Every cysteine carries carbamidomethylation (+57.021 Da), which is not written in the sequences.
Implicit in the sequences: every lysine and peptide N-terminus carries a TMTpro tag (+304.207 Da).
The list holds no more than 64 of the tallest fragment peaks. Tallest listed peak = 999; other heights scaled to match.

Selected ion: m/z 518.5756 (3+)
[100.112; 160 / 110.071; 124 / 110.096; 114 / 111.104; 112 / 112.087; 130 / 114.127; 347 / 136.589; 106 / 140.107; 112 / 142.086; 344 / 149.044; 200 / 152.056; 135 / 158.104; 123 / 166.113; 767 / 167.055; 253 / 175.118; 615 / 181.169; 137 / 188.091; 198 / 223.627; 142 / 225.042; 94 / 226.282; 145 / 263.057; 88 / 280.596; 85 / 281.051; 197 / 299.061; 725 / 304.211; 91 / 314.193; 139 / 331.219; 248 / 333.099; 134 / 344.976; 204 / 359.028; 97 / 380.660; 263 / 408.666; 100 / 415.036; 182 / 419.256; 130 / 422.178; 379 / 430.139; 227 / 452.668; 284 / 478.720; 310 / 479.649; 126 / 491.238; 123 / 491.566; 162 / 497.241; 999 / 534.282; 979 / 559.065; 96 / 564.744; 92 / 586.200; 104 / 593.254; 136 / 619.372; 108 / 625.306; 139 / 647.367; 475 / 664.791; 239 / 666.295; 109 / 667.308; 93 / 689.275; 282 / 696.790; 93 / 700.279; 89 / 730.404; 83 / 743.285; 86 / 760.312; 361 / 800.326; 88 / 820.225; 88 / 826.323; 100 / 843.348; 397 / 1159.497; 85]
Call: GGDLM(+15.99)AY(+79.97)DRR (99%)
Modifications: oxidation on M5 and phosphorylation on Y7; Molecular formula: C55[13C]7H102N17[15N]2O23PS; Mass error: +1.3 ppm; From protein: Heterogeneous nuclear ribonucleoprotein K (HNRNPK, P61978); Residues: 317-326
Ion assignments:
497.241 → parent-CH4SO^3
534.282 → b3
166.113 → y2^2
175.118 → y1
647.367 → b4
843.348 → y6-CH4SO
760.312 → y5
689.275 → y4
380.660 → y5^2
331.219 → y2
223.627 → y3^2
314.193 → y2-NH3
419.256 → b2
112.087 → Imm-R-NH3
619.372 → a4
586.200 → int. AY(+79.97)DR
743.285 → y5-NH3
1159.497 → b8-CH4SO
730.404 → b5-CH4SO

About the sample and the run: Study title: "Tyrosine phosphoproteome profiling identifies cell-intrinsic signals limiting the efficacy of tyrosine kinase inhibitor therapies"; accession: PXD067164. The sample under study is from Homo sapiens. Sample conditions: material: cultured cancer cells; medium: RPMI-1640 with 10% FBS; extract: phosphotyrosine peptide immunoprecipitation then Fe-NTA enrichment. The digest was prepared with trypsin. Spectra were acquired by HCD fragmentation; the instrument was Orbitrap Exploris 480.